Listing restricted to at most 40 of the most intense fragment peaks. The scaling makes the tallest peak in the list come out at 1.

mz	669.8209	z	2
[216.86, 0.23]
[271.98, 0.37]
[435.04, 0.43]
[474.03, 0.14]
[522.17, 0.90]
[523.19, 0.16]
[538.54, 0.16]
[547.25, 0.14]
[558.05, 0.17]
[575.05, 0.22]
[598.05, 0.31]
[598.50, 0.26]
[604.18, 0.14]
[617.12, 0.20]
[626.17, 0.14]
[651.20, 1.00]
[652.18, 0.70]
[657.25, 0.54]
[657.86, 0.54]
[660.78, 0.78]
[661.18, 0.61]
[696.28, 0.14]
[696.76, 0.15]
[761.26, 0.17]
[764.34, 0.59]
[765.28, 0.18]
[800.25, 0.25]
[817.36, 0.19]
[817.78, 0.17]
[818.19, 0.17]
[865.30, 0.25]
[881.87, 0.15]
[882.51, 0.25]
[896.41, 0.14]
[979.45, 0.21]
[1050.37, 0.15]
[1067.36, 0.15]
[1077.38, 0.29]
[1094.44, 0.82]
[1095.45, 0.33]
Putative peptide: MLDNTLESYPR [99%]
Chemical formula: C57H91N15O20S
Bonds covered: 9 of 10
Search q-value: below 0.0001
Residues whose order the peaks leave open: P10-R11
Labelled peaks:
271.98  y2+
435.04  y3+
522.17  y4+
651.20  y5+
764.34  y6+
865.30  y7+
979.45  y8+
1094.44  y9+
604.18  y10++
474.03  b4+
575.05  b5+
817.36  b7+
1067.36  b9+
1077.38  y9-NH3+
558.05  b5-NH3+
800.25  b7-NH3+
1050.37  b9-NH3+
216.86  a2+
660.78  parent-H2O++
523.19  y4+ isotope
765.28  y6+ isotope
1095.45  y9+ isotope

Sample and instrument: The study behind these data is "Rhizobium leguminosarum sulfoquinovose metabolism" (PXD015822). Taxonomy: Rhizobium cf. leguminosarum. The sample: material: whole cell lysate; treatment: sulfoquinovose. The digest was prepared with trypsin. MS/MS on LTQ Orbitrap Elite, fragmentation by CID. The fragment scans are low resolution (about ±0.5 m/z).